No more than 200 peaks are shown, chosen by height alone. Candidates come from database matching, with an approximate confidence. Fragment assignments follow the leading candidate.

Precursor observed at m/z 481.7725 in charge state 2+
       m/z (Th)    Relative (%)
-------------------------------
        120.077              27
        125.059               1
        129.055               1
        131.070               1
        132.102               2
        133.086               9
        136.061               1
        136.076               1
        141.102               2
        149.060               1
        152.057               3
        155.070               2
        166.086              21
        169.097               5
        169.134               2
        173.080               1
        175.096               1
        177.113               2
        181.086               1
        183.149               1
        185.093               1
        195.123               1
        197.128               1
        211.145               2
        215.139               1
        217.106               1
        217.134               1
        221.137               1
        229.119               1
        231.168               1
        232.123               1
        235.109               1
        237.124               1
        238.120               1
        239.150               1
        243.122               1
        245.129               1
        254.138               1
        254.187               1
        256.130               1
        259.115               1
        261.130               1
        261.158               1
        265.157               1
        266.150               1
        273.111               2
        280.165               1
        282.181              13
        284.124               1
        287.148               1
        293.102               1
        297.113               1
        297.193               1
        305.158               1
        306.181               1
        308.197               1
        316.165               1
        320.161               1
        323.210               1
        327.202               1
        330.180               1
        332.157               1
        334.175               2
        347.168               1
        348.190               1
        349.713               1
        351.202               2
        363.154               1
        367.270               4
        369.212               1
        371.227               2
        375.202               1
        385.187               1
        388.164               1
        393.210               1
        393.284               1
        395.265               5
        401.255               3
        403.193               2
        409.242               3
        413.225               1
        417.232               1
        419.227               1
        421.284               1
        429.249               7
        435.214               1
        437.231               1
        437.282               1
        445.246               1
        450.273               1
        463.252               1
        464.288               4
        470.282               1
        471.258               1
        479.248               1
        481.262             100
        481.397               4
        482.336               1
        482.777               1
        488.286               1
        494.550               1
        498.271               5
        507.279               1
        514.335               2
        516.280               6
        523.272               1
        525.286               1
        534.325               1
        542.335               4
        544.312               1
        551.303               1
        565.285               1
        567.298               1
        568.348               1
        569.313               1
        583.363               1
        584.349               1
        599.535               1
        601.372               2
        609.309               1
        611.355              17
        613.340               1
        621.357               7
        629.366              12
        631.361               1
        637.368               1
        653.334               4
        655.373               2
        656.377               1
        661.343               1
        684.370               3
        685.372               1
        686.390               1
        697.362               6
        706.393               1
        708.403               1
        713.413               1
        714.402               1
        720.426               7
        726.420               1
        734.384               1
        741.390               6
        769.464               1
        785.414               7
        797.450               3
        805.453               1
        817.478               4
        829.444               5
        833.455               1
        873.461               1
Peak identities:
ion	m/z
y1	166.086
b6-H2O	611.355
b3	282.181
b6	629.366
int(PAIF)	429.249
int(PAIFS)	516.280
b4	395.265
a4	367.270
b5	542.335
b8	797.450
y3	334.175
a6	601.372
a5	514.335
y4-H2O	403.193
b2	211.145
y7-H2O	734.384
a3	254.187
int(SPA)	256.130
a8	769.464
y2	237.124
a2	183.149
b7	726.420
int(AIFS)	419.227
int(IFS)	348.190
y3-H2O	316.165
b7-H2O	708.403
int(IFS-H2O)	330.180
int(IFSP)	445.246
int(SPA-H2O)	238.120
Ranking:
- IPAIFSPAF	confident, 98%
Mods: none; Matched intensity: 28%; Backbone bonds with an ion: 7 of 8; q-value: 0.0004; Neutral mass: 961.530 Da; Residues the ladder does not order: I1-P2

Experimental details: The analysed material came from Homo sapiens. Recorded for this sample: strain: C1R.B*35:01; material: B-lymphoblastoid cells; genotype: transfected with HLA-B*35:01; treatment: uninfected; extract: HLA class I peptides immunopurified with W6/32 antibody; fraction: pool 9. No enzymatic digestion preceded the measurement of these peptides. Recorded on Q Exactive.